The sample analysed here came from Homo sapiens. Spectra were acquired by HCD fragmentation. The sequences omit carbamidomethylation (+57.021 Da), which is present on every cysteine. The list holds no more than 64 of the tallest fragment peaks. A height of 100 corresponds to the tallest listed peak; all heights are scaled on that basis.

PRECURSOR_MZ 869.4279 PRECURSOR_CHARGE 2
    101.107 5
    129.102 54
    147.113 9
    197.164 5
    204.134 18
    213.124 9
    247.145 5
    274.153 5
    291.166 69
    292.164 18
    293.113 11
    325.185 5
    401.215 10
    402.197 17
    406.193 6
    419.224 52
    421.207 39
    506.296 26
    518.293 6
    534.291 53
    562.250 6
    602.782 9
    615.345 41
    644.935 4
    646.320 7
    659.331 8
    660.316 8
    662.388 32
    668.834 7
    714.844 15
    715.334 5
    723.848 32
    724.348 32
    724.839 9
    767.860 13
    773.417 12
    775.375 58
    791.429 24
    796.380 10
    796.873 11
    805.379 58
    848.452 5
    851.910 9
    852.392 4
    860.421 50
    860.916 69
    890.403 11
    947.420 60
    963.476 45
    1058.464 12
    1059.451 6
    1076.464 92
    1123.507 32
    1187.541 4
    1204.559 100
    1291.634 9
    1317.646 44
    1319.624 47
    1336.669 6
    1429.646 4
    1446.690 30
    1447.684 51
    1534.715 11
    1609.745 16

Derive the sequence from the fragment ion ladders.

For precursor m/z 869.4279 and charge 2+: neutral mass 1736.841 Da.

y ions in order from the C-terminus, measured from water plus a proton (19.018):
y1 147.113: +128.095 = K
y2 204.134: +57.021 = G
y3 291.166: +87.032 = S
y4 419.224: +128.058 = Q
y5 518.293: +99.069 = V
y6 615.345: +97.052 = P
y7 775.375: +160.030 = C(+57.02)
y8 890.403: +115.028 = D
y9 947.420: +57.017 = G
y10 1076.464: +129.044 = E
y11 1204.559: +128.095 = K
y12 1317.646: +113.087 = L/I
y13 1446.690: +129.044 = E
y14 1609.745: +163.055 = Y
MH+ minus the last y ion: 128.10 = K

Here is the b series, read from the N-terminus and starting from a proton (1.007):
b2 292.164: +291.157 = possibly K + Y
b3 421.207: +129.043 = E
b4 534.291: +113.084 = L/I
b5 662.388: +128.097 = K
b6 791.429: +129.041 = E
b7 848.452: +57.023 = G
b8 963.476: +115.024 = D
b9 1123.507: +160.031 = C(+57.02)
b11 1319.624: +196.117 = possibly P + V
b12 1447.684: +128.060 = Q
b13 1534.715: +87.031 = S
Gap between the last b ion and the whole peptide (MH+, less water): 185.12 = possibly G + K

The assignment is KYEIKEGDCPVQSGK, and calculation gives its mass as 1736.840 Da. The masses do not tell L from I, so that choice is not read from the ladders.

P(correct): 99%
Peak annotations: 1204.56: y11; 1076.46: y10; 291.17: y3; 860.92: p-NH3(2+); 947.42: y9; 805.38: y14(2+); 775.38: y7; 129.10: y1-H2O; 534.29: b4; 419.22: y4; 1447.68: b12; 860.42: p-H2O(2+); 1319.62: b11; 963.48: b8; 1317.65: y12; 615.35: y6; 421.21: b3; 1123.51: b9; 662.39: b5; 724.35: b12(2+); 723.85: y13(2+); 1446.69: y13; 506.30: a4; 791.43: b6; 292.16: b2; 204.13: y2; 402.20: y4-NH3; 1609.75: y14; 714.84: y13-H2O(2+); 767.86: b13(2+); 1058.46: y10-H2O; 773.42: b6-H2O; 1534.72: b13; 796.87: y14-NH3(2+); 890.40: y8; 293.11: int(YE); 401.22: y4-H2O; 796.38: b14(2+); 602.78: y11(2+); 147.11: y1; 1291.63: a11; 660.32: b11(2+); 659.33: y12(2+); 518.29: y5; 274.15: b2-H2O; 101.11: a1; 715.33: b12-H2O(2+); 848.45: b7; 325.19: int(PVQ); 1187.54: y11-NH3